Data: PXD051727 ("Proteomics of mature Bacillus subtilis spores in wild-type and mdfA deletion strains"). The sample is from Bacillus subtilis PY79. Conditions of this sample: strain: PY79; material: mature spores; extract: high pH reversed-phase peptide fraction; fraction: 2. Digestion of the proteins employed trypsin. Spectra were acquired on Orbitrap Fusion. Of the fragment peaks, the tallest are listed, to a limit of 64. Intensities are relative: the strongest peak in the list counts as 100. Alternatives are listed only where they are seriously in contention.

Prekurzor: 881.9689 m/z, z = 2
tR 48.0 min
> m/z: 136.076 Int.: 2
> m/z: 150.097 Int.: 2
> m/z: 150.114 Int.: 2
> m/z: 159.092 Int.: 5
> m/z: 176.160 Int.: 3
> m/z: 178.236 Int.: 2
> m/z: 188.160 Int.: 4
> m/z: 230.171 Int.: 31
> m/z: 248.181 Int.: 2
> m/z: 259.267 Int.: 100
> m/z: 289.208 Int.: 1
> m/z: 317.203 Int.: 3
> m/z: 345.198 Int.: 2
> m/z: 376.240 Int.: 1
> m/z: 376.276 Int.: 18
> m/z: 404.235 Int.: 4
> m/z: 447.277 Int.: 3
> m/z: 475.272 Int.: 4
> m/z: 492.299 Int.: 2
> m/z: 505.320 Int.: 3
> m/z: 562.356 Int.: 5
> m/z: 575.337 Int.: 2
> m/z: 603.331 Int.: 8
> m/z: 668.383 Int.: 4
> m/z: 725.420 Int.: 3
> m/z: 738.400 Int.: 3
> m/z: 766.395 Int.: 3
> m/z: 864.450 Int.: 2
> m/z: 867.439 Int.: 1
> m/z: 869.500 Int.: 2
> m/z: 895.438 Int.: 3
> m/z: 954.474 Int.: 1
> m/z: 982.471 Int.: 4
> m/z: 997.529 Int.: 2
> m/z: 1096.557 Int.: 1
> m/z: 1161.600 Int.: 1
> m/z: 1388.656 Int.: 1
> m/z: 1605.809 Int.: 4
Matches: {"[+229.1629]-SSAQYESLYEK[+229.1629]": "99%"}
PTMs: a TMT 6/10/11-plex tag on the N-terminus and a TMT 6/10/11-plex tag on K11 | Elemental formula: C73[13C]8H125N15[15N]2O26 | Calculated monoisotopic mass: 1761.9191 Da | Mass error: +2.4 ppm | Bond coverage: 10 of 10 | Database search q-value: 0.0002 | Source protein: Uncharacterized zinc protease YmfH (ymfH, O31766) | Location: 294-304 | Organism: Bacillus subtilis
Ions assigned: 376.276 y1 | 505.320 y2 | 668.383 y3 | 317.203 b1 | 404.235 b2 | 475.272 b3 | 603.331 b4 | 766.395 b5 | 895.438 b6 | 982.471 b7 | 289.208 a1 | 376.240 a2 | 447.277 a3 | 575.337 a4 | 738.400 a5 | 867.439 a6 | 954.474 a7 | 136.076 imm Y | 230.171 whole tag